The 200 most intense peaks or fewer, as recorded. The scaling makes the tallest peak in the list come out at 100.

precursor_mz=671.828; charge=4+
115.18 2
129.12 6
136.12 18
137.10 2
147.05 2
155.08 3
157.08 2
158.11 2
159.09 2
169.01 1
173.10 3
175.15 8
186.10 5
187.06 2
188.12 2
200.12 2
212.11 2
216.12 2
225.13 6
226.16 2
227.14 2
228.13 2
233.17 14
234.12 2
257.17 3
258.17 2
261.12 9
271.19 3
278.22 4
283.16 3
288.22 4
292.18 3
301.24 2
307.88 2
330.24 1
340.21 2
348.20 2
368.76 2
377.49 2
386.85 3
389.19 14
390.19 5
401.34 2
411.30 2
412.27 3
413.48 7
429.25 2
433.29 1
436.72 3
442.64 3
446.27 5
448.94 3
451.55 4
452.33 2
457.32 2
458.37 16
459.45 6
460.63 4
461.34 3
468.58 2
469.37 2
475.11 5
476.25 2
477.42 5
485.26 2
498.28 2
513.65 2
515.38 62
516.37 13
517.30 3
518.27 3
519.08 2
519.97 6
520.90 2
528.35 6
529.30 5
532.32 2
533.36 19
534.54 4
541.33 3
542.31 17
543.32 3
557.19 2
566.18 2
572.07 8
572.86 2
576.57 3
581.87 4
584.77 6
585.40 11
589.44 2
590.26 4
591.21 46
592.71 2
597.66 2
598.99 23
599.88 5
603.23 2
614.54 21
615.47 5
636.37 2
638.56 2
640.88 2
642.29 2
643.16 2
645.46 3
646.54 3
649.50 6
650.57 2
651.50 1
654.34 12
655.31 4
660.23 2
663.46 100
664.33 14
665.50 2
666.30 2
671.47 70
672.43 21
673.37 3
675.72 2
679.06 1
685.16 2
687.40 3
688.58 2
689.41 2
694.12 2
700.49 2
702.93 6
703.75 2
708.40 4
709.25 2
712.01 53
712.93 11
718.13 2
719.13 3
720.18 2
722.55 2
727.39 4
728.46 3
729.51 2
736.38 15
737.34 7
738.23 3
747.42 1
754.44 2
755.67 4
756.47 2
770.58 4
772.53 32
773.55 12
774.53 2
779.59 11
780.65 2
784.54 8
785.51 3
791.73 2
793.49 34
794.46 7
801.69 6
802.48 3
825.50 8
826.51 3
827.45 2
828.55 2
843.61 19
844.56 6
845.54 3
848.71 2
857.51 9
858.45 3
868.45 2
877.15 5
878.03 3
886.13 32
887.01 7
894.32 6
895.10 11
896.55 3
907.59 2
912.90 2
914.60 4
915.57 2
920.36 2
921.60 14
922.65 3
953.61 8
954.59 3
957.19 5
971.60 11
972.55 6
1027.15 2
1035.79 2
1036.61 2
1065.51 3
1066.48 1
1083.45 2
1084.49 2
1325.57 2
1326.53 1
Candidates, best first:
1. MESHNHPSYIEPYQGAATGVGGILR - 99%
Modified residues: none
Formula: C117H178N34O37S
Intensity explained: 53%
Bond coverage: 19 of 24
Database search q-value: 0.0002
Fragment annotation: 136.12 -> imm. Y, 175.15 -> y1, 233.17 -> a2, 261.12 -> b2, 288.22 -> y2, 348.20 -> b3, 401.34 -> y3, 458.37 -> y4, 459.45 -> y4 iso1, 485.26 -> b4, 515.38 -> y5, 516.37 -> y5 iso1, 542.31 -> b9(2+), 591.21 -> b15(3+), 598.99 -> b10(2+), 614.54 -> y6, 615.47 -> y6 iso1, 654.34 -> b11-H2O(2+) or y7-NH3, 663.46 -> b11(2+), 712.01 -> b12(2+), 736.38 -> b6, 737.34 -> b6 iso1, 772.53 -> y8, 773.55 -> y8 iso1, 784.54 -> b13-H2O(2+), 793.49 -> b13(2+), 825.50 -> y9-H2O, 843.61 -> y9, 844.56 -> y9 iso1, 857.51 -> b14(2+), 886.13 -> b15(2+), 896.55 -> y10-H2O, 914.60 -> y10, 915.57 -> y10 iso1, 921.60 -> b16(2+), 953.61 -> y11-H2O, 971.60 -> y11, 972.55 -> y11 iso1, 1065.51 -> b9-H2O, 1066.48 -> b9-H2O iso1, 1083.45 -> b9, 1084.49 -> b9 iso1, 1325.57 -> b11, 1326.53 -> b11 iso1

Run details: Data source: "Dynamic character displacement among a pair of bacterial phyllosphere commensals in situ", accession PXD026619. The study covers Rhizobium sp. Leaf68 and Sphingomonas sp. Leaf257. Two leaf commensal bacteria, Sphingomonas Leaf257 and Rhizobium Leaf68, were recovered from Arabidopsis phyllosphere after mono- or co-colonization and their proteomes compared. Growth on agar served as a reference to in planta conditions. The aim was to test whether co-occurrence shifts proteome allocation. Proteolysis was carried out with trypsin. Instrument: Orbitrap Fusion (fragmentation by HCD). Fragment masses are of low resolution, good to about 0.5 m/z.